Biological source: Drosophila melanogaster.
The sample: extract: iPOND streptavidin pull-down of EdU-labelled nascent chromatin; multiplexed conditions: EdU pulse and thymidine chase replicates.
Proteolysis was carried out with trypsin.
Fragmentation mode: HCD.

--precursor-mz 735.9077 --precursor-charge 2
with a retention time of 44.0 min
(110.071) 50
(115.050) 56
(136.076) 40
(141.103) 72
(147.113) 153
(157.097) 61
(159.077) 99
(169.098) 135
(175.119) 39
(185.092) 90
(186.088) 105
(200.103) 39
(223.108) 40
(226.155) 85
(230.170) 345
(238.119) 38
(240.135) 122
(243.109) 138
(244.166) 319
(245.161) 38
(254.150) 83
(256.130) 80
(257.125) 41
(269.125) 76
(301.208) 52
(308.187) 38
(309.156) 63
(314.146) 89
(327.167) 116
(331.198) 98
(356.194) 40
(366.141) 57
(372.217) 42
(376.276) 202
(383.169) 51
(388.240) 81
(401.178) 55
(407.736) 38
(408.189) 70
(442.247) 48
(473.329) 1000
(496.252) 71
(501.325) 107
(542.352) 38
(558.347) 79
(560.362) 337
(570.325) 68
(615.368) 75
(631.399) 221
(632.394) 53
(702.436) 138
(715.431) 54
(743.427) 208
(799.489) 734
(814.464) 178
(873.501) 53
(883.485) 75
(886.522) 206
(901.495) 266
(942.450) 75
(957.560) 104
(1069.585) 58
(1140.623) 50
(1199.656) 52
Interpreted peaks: y1 (376.28); y2 (473.33); y3 (560.36); y4 (631.40); y5 (702.44); y6 (799.49); y7 (886.52); y8 (957.56); y11 (1199.66); b2 (159.08); y3-18 (542.35); b3-18 (254.15); b6-18 (496.25); a3 (244.17); internal-GG (115.05); internal-PA-28 (141.10); internal-SP-28 (157.10); internal-PA (169.10); internal-SP (185.09); internal-GQ (186.09); internal-QA (200.10); internal-ASP-18 (238.12); internal-PAA (240.14); internal-GGQ (243.11); internal-ASP (256.13); internal-GQA (257.13); internal-GGQA (314.15); internal-ASPA (327.17); internal-IGGQ (356.19); tag ion (230.17)
Likeliest peptide: ASIGGQASPAASPK(tmt)
Est. probability: 99%
Mods: a TMT 6/10/11-plex tag on K14; Cleavages seen: 10 of 13; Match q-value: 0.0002; Source protein: Otefin (Ote, P20240); Residues the ladder does not order: A1-S2, G4-Q6